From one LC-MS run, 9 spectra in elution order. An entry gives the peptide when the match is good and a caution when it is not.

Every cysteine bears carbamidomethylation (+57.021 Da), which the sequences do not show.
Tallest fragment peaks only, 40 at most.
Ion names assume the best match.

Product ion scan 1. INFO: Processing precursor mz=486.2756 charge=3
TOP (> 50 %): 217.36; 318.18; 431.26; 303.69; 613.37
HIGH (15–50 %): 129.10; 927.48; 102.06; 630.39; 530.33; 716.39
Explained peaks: 102.06 E immonium | 129.10 y1-H2O | 318.18 y3 | 431.26 y4 | 530.33 y5 | 613.37 b5 | 716.39 y7 | 927.48 b8
Ranking:
* IRLTEQGEVIGNK [0.90]
Matched intensity: 61%
Residues whose order the peaks leave open: I1-E5, G7-E8, G11-K13

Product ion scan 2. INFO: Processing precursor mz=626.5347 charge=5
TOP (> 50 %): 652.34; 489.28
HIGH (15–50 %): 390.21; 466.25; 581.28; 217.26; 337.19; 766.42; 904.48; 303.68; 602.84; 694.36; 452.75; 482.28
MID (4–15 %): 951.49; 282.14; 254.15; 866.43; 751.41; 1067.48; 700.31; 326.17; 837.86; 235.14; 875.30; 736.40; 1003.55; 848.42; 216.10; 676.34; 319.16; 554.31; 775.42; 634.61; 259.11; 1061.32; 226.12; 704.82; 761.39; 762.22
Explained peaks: 216.10 b2 | 482.28 y4 | 554.31 y10++ | 602.84 y11++ | 766.42 y7
Ranking:
* TNGDGYKGLIHQPNTSKLPDLINGIHAVR [0.60]
* other [0.40]

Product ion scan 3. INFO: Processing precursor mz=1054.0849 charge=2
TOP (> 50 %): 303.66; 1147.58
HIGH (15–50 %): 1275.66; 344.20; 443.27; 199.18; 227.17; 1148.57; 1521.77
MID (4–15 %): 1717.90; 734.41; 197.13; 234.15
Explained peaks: 197.13 int. PV | 199.18 a2 | 227.17 b2 | 234.15 y2 | 344.20 int. PVF | 443.27 int. PVFV | 734.41 y8 | 1147.58 y12 | 1275.66 y13 | 1717.90 y17
Ranking:
* LIYPVFVKPANMGSSVGISK [0.90]
Matched intensity: 62%
Residues whose order the peaks leave open: P4-V7, P9-M12, G13-I18, S19-K20

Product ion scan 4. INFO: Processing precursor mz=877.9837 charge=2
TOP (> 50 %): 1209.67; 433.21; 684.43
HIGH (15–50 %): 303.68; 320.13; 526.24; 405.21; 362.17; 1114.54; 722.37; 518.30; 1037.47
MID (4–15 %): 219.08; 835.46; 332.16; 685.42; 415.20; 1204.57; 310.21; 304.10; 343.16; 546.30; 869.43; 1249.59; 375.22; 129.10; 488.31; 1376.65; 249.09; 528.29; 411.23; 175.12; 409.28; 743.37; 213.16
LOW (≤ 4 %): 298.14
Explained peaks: 129.10 y1-H2O | 213.16 int. VI | 219.08 int. M(ox)A | 249.09 int. TM(ox) | 298.14 int. PAE | 310.21 int. PVI | 320.13 int. TM(ox)A | 332.16 int. M(ox)AI | 362.17 b3 | 375.22 y3 | 405.21 a4 | 409.28 int. PVIV | 415.20 b4-H2O | 433.21 b4 | 488.31 y4 | 518.30 a5 | 528.29 b5-H2O | 546.30 b5 | 684.43 y6 | 1209.67 y11
Ranking:
* ITM(ox)AIPAEIDPVIVEK [0.90]
Matched intensity: 69%
Residues whose order the peaks leave open: I1-M3, P6-D10, P11-V12, V14-K16

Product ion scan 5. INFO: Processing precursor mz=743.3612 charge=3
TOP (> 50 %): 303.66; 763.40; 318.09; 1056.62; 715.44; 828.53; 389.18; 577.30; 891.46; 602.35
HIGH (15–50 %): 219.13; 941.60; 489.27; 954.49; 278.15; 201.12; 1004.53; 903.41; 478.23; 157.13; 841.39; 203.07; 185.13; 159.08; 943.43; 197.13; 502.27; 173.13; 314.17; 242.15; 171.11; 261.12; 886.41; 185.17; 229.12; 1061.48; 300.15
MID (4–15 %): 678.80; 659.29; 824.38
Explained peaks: 159.08 b2 | 261.12 y2-NH3 | 278.15 y2 | 300.15 int. VAE | 389.18 y3-H2O | 478.23 y4 | 577.30 y5 | 763.40 y7 | 891.46 y8 | 1004.53 y9 | 1061.48 b10
Ranking:
* SAPYQISENAYLQSVVAEMK [0.90]
Matched intensity: 30%
Residues whose order the peaks leave open: S1-A2, P3-A10, S14-V15, A17-E18, M19-K20

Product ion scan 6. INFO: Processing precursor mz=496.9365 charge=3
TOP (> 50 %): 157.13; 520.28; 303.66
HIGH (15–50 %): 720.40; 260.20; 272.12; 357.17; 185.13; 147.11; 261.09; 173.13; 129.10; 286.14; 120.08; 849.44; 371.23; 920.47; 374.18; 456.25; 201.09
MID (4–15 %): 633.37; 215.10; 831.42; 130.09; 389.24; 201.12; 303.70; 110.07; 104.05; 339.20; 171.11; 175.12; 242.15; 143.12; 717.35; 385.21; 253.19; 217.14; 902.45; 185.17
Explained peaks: 104.05 M immonium | 129.10 y1-H2O | 130.09 y1-NH3 | 143.12 int. GL-CO | 147.11 y1 | 157.13 a2 | 171.11 int. GL | 173.13 int. SI-CO | 185.13 b2 | 201.09 int. AE | 201.12 int. SI | 215.10 int. VD | 242.15 int. GLA | 260.20 y2 | 261.09 int. ME | 272.12 int. VDG | 286.14 int. DGL | 357.17 int. DGLA | 371.23 y3-H2O | 374.18 int. IME | 385.21 int. IVDG | 389.24 y3 | 456.25 b5 | 520.28 y4 | 633.37 y5 | 720.40 y6 | 831.42 y7-H2O | 849.44 y7 | 920.47 y8
Ranking:
* AIVDGLAESIMELK [0.99]
Matched intensity: 85%
Residues whose order the peaks leave open: A1-I2, V3-G5

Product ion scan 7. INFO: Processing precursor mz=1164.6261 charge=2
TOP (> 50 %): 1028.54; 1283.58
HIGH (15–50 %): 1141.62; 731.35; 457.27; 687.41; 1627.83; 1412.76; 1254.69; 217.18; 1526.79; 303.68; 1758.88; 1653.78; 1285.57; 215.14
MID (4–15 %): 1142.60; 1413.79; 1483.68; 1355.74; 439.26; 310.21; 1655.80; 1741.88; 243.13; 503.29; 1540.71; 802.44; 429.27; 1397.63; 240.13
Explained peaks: 215.14 b2 | 243.13 int. IE | 310.21 b3-H2O | 429.27 a4 | 439.26 b4-H2O | 457.27 b4 | 503.29 y5 | 687.41 y7 | 802.44 b7 | 1028.54 y10 | 1141.62 y11 | 1254.69 y12 | 1355.74 y13 | 1412.76 y14 | 1526.79 b14 | 1627.83 y16 | 1741.88 y17-NH3 | 1758.88 y17
Ranking:
* LTIEIMTNGTIIPEDALGLSAR [0.99]
Matched intensity: 64%
Residues whose order the peaks leave open: L1-T2, I3-E4, P13-E14, A16-L17, G18-R22

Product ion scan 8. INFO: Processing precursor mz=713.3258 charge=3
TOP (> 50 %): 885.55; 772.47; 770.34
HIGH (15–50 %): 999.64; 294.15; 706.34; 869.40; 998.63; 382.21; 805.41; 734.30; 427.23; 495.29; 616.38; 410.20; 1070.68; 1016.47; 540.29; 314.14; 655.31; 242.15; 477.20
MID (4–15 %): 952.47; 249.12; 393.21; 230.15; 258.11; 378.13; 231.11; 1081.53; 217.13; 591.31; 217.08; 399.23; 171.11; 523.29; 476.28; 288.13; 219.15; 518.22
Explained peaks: 230.15 y2-CH4SO | 288.13 b3-H2O | 294.15 y2 | 378.13 int. DDF | 393.21 y3 | 476.28 y4-CH4SO | 477.20 int. FVDD | 518.22 b5-H2O | 540.29 y4 | 591.31 y5-CH4SO | 655.31 y5 | 706.34 y6-CH4SO | 734.30 b7-H2O | 770.34 y6 | 805.41 y7-CH4SO | 869.40 y7 | 1016.47 y8
Ranking:
* GTFTESEIQEFVDDFVM(ox)K [0.90]
Matched intensity: 39%
Residues whose order the peaks leave open: G1-E10, M17-K18
Probably co-isolated: LGANAILGVSIAVAR (2+), giving 171.11 b2 | 242.15 b3 | 427.23 b5 | 616.38 y6 | 772.47 y8 | 885.55 y9 | 998.63 y10

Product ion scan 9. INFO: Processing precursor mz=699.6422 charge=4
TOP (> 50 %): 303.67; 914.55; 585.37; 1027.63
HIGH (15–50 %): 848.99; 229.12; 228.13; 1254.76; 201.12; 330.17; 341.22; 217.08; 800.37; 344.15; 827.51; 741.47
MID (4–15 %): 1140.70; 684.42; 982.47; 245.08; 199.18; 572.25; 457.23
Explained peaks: 201.12 a2 | 217.08 int. SE | 228.13 int. IN | 229.12 b2 | 245.08 int. DE | 330.17 int. ELS | 341.22 int. LIN | 344.15 int. DID | 457.23 b4 | 585.37 y5 | 684.42 y12++ | 800.37 b7 | 827.51 y7 | 848.99 y15++ | 914.55 y8 | 982.47 b9-H2O | 1027.63 y9 | 1140.70 y10 | 1254.76 y11
Ranking:
* LDIDVDELSVSELINLISKNPSLLR [0.90]
Matched intensity: 81%
Residues whose order the peaks leave open: L1-D2, I3-D4, V5-E7, L8-V10, S11-L13, K19-N20, P21-R25

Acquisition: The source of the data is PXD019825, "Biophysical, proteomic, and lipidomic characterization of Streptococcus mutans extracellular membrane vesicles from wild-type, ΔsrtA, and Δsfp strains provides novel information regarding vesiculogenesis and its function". This sample is of Streptococcus mutans serotype C origin. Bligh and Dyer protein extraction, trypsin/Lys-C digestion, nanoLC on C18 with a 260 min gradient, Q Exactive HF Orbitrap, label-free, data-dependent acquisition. Sample conditions: material: cytoplasmic membrane; medium: Terleckyj defined medium; genotype: wild type. Proteolysis was carried out with trypsin. Spectrometer: Q Exactive HF.